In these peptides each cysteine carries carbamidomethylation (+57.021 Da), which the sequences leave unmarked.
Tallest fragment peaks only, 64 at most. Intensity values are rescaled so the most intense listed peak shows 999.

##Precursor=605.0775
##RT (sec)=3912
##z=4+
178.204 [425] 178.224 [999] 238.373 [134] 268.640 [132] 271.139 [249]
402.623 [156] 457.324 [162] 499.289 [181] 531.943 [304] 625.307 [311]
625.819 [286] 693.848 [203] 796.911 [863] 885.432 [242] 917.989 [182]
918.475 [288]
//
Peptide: AK(+114.04)GVLLEPFVHQVGGHSCVLR 0.60
Neutral mass: 2416.281 Da
Annotated peaks: y(8) = 885.432 | y(11)++ = 625.307 | y(14)++ = 796.911 | y(16)++ = 917.989

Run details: The sample material stems from Homo sapiens. Sample details: strain: HEK293T; material: cells; genotype: mysterin RING finger and RZ finger mutant (H4014N/H4509A) overexpression; extract: K-ε-GG ubiquitin remnant peptide enrichment. Enzyme: trypsin. Fragmentation was carried out by HCD, with Orbitrap Fusion Lumos as the instrument.